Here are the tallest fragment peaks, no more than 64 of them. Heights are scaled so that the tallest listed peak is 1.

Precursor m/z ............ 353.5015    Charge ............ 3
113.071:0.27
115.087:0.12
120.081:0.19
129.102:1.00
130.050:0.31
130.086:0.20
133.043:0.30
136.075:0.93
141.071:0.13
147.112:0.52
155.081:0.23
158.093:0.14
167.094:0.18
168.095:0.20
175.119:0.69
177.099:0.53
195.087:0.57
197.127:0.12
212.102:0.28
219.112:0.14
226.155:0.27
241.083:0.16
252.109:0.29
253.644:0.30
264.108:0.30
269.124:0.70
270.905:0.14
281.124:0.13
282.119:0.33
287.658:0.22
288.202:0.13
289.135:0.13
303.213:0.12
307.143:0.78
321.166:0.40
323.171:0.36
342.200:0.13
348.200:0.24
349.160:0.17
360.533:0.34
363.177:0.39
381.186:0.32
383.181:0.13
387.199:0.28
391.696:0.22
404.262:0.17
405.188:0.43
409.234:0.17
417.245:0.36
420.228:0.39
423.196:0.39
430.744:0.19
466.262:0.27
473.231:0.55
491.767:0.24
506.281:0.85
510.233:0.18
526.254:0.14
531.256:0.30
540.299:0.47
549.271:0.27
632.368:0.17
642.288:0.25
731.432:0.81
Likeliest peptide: GHSVEELC(cam)K
Match confidence: very strong
Runners-up: none found
PTMs: carbamidomethylation on C8
Chemical formula: C43H71N13O16S
Precursor mass error: -3.4 ppm
Share of listed intensity explained: 30%
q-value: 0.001
Protein match: Transketolase (Tkt, G3GUU5)
Location: 218-226
Termini: one end was not made by the enzyme
Order not shown by the fragments: G1-H2
Annotated peaks: 129.102: y1-H2O; 130.086: y1-NH3; 133.043: C(cam) immonium; 147.112: y1; 167.094: a2; 195.087: b2; 264.108: b3-H2O; 282.119: b3; 289.135: y2-H2O; 307.143: y2; 363.177: b4-H2O; 381.186: b4; 420.228: y3; 510.233: b5; 531.256: y4-H2O; 549.271: y4

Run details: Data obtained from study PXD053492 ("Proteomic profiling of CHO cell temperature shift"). Sample origin: Cricetulus griseus. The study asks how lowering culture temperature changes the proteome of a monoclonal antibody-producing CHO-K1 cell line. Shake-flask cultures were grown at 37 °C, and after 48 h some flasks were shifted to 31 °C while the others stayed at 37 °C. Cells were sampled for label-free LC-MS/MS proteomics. Experimental condition: strain: CHO-K1 (monoclonal antibody producing); material: cells; medium: SFM-II; treatment: temperature shift to 31 °C. The digesting enzyme was trypsin. MS instrument: Orbitrap Eclipse | fragmentation: HCD.